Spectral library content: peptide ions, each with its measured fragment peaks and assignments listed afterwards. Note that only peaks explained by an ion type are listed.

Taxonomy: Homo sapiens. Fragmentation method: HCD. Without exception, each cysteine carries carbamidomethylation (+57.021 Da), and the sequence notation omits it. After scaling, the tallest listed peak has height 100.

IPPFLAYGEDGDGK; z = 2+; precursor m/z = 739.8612
```text
[120.081, 6.5] <imm(F)>
[129.102, 3.7] <y1-H2O>
[136.076, 4.1] <imm(Y)>
[147.113, 2.4] <y1>
[183.149, 21.8] <a2>
[186.123, 2.7] <y2-H2O>
[204.134, 14.7] <y2>
[211.144, 14.6] <b2>
[217.133, 7.5] <internal-PF-CO>
[245.128, 7.1] <internal-PF>
[308.195, 1.0] <b3>
[342.183, 3.7] <internal-PPF>
[358.213, 4.7] <internal-PFL>
[376.182, 7.8] <y4>
[427.267, 3.4] <a4>
[429.250, 2.8] <internal-PFLA>
[455.264, 6.4] <b4>
[491.209, 4.1] <y5>
[526.303, 5.0] <internal-PPFLA>
[568.345, 1.8] <b5>
[592.313, 1.8] <internal-PFLAY>
[620.251, 2.0] <y6>
[634.791, 8.4] <y12 2+>
[674.309, 4.5] <y13-H2O 2+>
[677.273, 11.2] <y7>
[683.319, 100.0] <y13 2+>
[689.365, 2.7] <internal-PPFLAY>
[822.321, 1.6] <y8-H2O>
[840.333, 12.5] <y8>
[911.373, 17.0] <y9>
[1024.457, 11.2] <y10>
[1171.522, 7.5] <y11>
[1250.559, 2.9] <y12-H2O>
[1268.578, 46.9] <y12>
[1365.620, 2.4] <y13>
```
Confidence in the match: high